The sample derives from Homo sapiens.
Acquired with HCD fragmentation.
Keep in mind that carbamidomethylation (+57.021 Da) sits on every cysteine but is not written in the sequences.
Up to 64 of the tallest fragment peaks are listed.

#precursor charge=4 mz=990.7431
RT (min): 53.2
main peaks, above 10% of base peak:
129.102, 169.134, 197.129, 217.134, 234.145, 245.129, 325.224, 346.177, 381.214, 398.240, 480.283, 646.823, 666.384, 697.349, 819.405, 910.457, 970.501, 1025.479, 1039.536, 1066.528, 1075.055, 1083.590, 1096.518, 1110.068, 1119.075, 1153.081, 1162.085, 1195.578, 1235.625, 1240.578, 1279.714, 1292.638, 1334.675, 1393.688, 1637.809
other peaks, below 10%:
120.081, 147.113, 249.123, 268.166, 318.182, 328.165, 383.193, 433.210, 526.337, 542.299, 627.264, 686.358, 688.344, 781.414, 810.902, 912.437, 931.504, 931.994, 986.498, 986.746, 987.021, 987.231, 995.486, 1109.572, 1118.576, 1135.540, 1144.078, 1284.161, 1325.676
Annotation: 147.113 is y1, 234.145 is y2, 381.214 is y3, 480.283 is y4, 666.384 is y6, 781.414 is y7, 910.457 is y8, 1025.479 is y9, 1096.518 is y10, 1195.578 is y11, 1292.638 is y12, 646.823 is y12++, 1393.688 is y13, 697.349 is y13++, 1637.809 is y15, 819.405 is y15++, 398.240 is b4, 526.337 is b5, 970.501 is b9, 1083.590 is b10, 542.299 is b10++, 1279.714 is b12, 931.504 is b18++, 1039.536 is b20++, 1075.055 is b21++, 1118.576 is b22++, 1162.085 is b23++, 1284.161 is b25++, 1334.675 is b26++, 688.344 is y13-H2O++, 810.902 is y15-NH3++, 1066.528 is b21-NH3++, 1109.572 is b22-H2O++, 1110.068 is b22-NH3++, 1153.081 is b23-H2O++, 1325.676 is b26-H2O++, 129.102 is a2, 986.498 is parent-NH3++++, 169.134 is int PV-CO, 197.129 is int PV, 217.134 is int PF-CO, 245.129 is int PF, 249.123 is int FT, 268.166 is int PVA, 325.224 is int PVK, 328.165 is int PFT-H2O, 346.177 is int PFT, 383.193 is int PVAD, 433.210 is int SPFT, 627.264 is int PVADED, 120.081 is immonium F, 986.746 is parent-NH3++++ 13C, 1119.075 is b22++ 13C
Peptide: VGLQKPEMSLPVKPGQGDSEASSPFTPVADEDSVVFSK (confidence 99%)
Molecular formula: C174H275N43O60S
Theoretical neutral mass: 3958.9510 Da
Protein: Rab GTPase-activating protein 1 (RABGAP1, Q9Y3P9)
Species: Homo sapiens
Observed mass: 3958.943 Da
Order not fixed by the main ion series: V1-Q4, P6-S9, P11-V12, K13-D18, S19-E20, P24-F25, S33-V34